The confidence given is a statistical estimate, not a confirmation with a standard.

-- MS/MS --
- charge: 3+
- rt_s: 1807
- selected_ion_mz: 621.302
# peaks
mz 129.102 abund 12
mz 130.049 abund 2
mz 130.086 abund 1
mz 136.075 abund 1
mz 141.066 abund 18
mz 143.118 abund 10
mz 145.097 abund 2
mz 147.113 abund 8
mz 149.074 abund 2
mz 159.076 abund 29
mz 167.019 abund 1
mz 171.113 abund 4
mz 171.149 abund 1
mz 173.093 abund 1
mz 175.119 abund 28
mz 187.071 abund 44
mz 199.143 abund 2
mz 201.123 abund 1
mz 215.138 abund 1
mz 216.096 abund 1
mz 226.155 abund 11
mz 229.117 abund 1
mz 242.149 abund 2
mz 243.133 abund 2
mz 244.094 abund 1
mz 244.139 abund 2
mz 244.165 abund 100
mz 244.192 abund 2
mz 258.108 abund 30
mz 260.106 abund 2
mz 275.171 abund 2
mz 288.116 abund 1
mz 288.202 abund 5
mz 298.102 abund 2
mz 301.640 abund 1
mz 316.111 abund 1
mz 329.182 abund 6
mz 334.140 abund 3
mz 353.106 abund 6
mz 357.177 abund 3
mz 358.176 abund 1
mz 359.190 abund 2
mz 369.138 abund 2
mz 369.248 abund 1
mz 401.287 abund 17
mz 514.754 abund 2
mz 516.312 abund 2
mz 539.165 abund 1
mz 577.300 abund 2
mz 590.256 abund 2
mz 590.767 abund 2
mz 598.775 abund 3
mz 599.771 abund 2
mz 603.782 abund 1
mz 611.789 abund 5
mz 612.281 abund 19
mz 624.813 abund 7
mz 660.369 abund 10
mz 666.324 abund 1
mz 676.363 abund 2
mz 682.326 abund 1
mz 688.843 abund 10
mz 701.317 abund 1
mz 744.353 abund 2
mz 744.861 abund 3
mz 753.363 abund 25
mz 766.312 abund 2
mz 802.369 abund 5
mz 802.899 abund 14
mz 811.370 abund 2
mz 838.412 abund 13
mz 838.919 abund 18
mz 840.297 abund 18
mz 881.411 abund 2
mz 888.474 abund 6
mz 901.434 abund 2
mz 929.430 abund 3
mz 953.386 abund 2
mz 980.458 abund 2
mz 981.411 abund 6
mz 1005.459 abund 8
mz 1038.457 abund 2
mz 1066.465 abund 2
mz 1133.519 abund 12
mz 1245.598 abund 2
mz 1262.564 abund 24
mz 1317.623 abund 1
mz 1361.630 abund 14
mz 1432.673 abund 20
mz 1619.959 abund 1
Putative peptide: GEAVEQGTREEVFADPK (very strong, 99%)
Mods: none | Molecular formula: C79H124N22O30 | Explained intensity: 58% | Backbone bonds with an ion: 11 of 16 | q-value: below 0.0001 | From protein: ABC transporter related protein (Pden_1667, A1B2M0) | Precursor neutral mass: 1860.884 Da | Residues the ladder does not order: G1-E2, G7-E11
Interpreted peaks: y(1) 147.113, y(2) 244.165, y(3) 359.190, y(5) 577.300, y(6) 676.363, y(11)++ 624.813, y(12)++ 688.843, y(13)++ 753.363, y(14)++ 802.899, y(15)++ 838.412, b(2) 187.071, b(3) 258.108, b(4) 357.177, b(13) 1432.673, y(1)-H2O 129.102, y(1)-NH3 130.086, y(2)-H2O 226.155, y(13)-H2O++ 744.353, a(2) 159.076, a(4) 329.182, AV-CO internal 143.118, AV internal 171.113, VE-CO internal 201.123, VE internal 229.117, FAD internal 334.140, y(13)-H2O++ M+1 744.861, y(15)++ M+1 838.919

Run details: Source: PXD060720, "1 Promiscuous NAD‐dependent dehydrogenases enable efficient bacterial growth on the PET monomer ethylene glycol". Material from Paracoccus denitrificans SD1 was analysed. Cell pellets lysed in detergent with heat and sonication, reduced (TCEP), alkylated (iodoacetamide), SP3 cleanup and tryptic digest, C18 desalting; nanoLC C18 reversed-phase, Orbitrap, data-independent acquisition. Cleaved with trypsin. Mass spectrometer: Orbitrap Exploris 480. Fragmentation method: HCD.